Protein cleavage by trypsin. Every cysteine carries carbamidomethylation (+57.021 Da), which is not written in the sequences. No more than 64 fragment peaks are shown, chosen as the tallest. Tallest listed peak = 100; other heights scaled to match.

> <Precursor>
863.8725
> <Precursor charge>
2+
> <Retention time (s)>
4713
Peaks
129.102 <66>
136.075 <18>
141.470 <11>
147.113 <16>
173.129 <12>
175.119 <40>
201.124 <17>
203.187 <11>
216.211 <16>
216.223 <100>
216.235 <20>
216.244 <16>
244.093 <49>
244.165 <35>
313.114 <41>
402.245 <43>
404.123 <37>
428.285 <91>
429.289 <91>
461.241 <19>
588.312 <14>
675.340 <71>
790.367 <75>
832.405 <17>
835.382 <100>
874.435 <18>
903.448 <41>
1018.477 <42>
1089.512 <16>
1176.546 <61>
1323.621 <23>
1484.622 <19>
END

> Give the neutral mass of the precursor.
Result 1725.730 Da; calc: (m/z − 1.00728) × 2.

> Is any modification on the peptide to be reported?
Yes, it carries deamidation on N9.

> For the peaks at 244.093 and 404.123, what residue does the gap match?
Here the gap is 160.030, a match for cysteine (C) with carbamidomethylation with its residue mass of 160.031.

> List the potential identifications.
DQCFSADLN[+0.9840]SADVQR
Confidence: very strong
Lower-ranked matches: none

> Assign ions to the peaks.
175.119 y1, 402.245 y3, 588.312 y5, 675.340 y6, 790.367 y7, 903.448 y8, 1018.477 y9, 1089.512 y10, 1176.546 y11, 1323.621 y12, 244.093 b2, 404.123 b3

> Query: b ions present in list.
b2 and b3.